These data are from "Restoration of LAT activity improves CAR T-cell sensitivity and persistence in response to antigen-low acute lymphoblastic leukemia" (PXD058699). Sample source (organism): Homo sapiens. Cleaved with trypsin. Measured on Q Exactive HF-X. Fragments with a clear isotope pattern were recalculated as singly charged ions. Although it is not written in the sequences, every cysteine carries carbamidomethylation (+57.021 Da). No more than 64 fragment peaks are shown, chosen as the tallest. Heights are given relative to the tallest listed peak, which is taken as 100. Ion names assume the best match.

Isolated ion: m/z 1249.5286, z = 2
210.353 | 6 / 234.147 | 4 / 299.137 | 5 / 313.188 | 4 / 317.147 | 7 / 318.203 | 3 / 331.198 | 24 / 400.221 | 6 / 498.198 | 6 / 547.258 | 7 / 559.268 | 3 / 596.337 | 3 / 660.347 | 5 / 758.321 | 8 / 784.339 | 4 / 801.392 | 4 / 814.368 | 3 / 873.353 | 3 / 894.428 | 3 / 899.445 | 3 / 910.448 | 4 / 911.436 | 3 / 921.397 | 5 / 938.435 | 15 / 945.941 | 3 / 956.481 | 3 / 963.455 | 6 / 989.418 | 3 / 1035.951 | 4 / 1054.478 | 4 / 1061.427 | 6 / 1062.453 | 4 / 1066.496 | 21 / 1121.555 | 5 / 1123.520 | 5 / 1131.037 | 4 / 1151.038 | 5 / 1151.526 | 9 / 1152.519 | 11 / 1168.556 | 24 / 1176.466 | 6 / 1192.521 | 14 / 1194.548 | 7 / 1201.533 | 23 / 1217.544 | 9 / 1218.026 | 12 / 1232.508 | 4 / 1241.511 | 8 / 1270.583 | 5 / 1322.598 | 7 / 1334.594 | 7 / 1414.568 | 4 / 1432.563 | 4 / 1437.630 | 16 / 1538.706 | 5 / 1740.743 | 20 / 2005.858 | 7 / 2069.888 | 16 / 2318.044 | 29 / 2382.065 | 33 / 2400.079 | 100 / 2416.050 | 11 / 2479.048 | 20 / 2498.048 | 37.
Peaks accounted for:
y(2) 234.15
b(3)-H2O 299.14
y(3)-H2O 313.19
b(3) 317.15
y(3) 331.20
y(4)-H3PO4 400.22
y(4) 498.20
y(5)-H3PO4 547.26
b(5) 559.27
y(6)-H3PO4 660.35
y(6) 758.32
b(7)-NH3 784.34
y(7) 873.35
b(8)-NH3 921.40
b(8) 938.44
y(9)-H3PO4 963.46
y(9) 1061.43
b(9) 1066.50
b(10) 1123.52
y(10) 1176.47
b(11) 1194.55
b(12) 1322.60
y(13)-H3PO4 1334.59
y(13)-H2O 1414.57
y(13) 1432.56
b(13) 1437.63
b(14) 1538.71
b(16) 1740.74
b(19)-H3PO4 2069.89
p 2498.05
Peptide candidates:
1. STQIENQHQGAQDTSDLM(ox)S(ph)PSK (confidence 0.99)
Elemental formula: C96H157N30O44PS
Calculated mass: 2497.0428 Da
Mass error: -0.1 ppm
Share of listed intensity explained: 41%
Source protein: Integrator complex subunit 10 (INTS10, Q9NVR2)
Position in protein: 213-234
Taxon: Homo sapiens
Neutral mass: 2497.043 Da